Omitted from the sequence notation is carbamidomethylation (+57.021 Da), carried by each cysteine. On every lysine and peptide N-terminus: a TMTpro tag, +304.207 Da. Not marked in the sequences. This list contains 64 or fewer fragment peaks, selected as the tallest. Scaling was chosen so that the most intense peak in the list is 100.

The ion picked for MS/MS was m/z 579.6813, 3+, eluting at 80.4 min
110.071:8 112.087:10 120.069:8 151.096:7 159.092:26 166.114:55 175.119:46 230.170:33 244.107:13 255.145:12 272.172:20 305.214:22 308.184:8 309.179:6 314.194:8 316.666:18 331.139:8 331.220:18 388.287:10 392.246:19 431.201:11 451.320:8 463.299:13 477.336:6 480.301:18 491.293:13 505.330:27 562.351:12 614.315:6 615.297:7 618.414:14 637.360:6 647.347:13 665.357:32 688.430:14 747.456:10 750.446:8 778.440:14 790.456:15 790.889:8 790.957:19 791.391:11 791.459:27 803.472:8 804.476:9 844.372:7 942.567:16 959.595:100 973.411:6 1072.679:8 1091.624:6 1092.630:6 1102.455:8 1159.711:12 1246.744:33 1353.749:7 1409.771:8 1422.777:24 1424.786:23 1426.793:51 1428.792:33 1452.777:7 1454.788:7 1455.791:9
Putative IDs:
  WSSIPASKPR - 99%
Modified residues: only the fixed ones
Elemental formula: C67[13C]14H131N17[15N]4O20
Calculated monoisotopic mass: 1736.0230 Da
Precursor error: -0.6 ppm
Share of listed intensity explained: 41%
Protein: Rab-like protein 6 (RABL6, Q3YEC7)
Location: 498-507
Species: Homo sapiens
Measured neutral mass: 1736.022 Da
Fragment ions: y1 = 175.119 | y2 = 272.172 | y6 = 959.595 | y6^2 = 480.301 | y7 = 1072.679 | y8 = 1159.711 | y9 = 1246.744 | b1 = 491.293 | b3 = 665.357 | b4 = 778.440 | y2-17 = 255.145 | y6-17 = 942.567 | b3-18 = 647.347 | a1 = 463.299 | a3 = 637.360 | a4 = 750.446 | internal PASK = 688.430 | immonium R-17 = 112.087 | immonium W = 159.092 | tag ion = 305.214

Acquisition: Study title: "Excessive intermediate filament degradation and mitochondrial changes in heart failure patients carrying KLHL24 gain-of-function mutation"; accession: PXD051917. Sample organism: Homo sapiens. Digested with trypsin. Instrument: Orbitrap Exploris 480, HCD.